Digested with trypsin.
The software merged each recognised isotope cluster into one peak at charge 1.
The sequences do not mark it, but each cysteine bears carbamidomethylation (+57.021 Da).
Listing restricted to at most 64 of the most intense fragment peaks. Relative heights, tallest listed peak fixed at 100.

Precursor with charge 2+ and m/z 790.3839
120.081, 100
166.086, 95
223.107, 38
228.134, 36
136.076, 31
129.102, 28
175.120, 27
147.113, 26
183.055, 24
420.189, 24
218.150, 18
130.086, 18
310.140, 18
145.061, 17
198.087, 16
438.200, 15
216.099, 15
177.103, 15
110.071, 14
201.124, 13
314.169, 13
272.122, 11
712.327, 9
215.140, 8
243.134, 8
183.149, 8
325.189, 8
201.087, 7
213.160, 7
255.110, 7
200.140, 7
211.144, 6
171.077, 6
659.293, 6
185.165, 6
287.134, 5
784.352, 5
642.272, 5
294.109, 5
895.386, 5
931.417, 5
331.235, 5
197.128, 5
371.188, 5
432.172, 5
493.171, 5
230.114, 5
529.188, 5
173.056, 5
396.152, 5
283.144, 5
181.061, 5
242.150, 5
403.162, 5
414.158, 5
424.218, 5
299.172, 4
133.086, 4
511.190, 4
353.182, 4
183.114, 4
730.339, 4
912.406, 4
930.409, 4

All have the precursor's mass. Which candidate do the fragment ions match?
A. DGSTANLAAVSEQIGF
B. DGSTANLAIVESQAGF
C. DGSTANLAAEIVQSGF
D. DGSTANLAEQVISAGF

C fits best.

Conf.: 0.99
Ions assigned: 120.081 is F immonium; 166.086 is y1; 223.107 is y2; 228.134 is internal NL; 420.189 is y4-18; 310.140 is y3; 145.061 is a2; 198.087 is internal QS-18; 438.200 is y4; 216.099 is internal QS; 314.169 is internal AEI; 272.122 is internal AAE; 712.327 is b8-18; 215.140 is internal EI-28; 243.134 is internal EI; 201.087 is internal AE; 213.160 is internal IV; 200.140 is internal NL-28; 659.293 is b7; 185.165 is internal IV-28; 287.134 is internal TAN; 784.352 is b9-17; 642.272 is b7-17; 432.172 is b5; 529.188 is b6-17; 173.056 is b2; 414.158 is b5-18; 299.172 is internal ANL; 730.339 is b8; 912.406 is b10-18; 930.409 is b10